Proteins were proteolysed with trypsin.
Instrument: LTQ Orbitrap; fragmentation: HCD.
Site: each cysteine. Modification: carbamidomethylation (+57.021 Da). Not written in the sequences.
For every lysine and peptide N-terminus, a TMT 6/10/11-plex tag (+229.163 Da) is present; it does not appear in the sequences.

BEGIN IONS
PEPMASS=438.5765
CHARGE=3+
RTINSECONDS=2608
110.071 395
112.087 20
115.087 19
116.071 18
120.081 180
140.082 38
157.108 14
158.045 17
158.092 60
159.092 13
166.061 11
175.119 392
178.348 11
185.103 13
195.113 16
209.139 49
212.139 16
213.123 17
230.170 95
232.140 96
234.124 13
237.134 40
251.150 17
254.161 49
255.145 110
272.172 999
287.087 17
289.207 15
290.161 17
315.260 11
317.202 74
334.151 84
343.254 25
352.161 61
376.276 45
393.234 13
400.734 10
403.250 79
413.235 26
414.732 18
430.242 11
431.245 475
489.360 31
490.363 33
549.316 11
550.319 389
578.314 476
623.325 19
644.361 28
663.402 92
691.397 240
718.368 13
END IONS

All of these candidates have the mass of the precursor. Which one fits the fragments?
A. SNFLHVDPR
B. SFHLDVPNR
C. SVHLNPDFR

Choice A (SNFLHVDPR).

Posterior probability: 99%
Fragment annotation:
* 175.119 = y1
* 272.172 = y2
* 623.325 = y5
* 317.202 = b1
* 431.245 = b2
* 578.314 = b3
* 691.397 = b4
* 414.732 = b5++
* 157.108 = y1-H2O
* 158.092 = y1-NH3
* 254.161 = y2-H2O
* 255.145 = y2-NH3
* 413.235 = b2-H2O
* 289.207 = a1
* 403.250 = a2
* 550.319 = a3
* 663.402 = a4
* 209.139 = int HV-CO
* 237.134 = int HV
* 251.150 = int LH
* 352.161 = int HVD
* 110.071 = imm(H)
* 112.087 = imm(R-NH3)
* 120.081 = imm(F)
* 230.170 = intact tag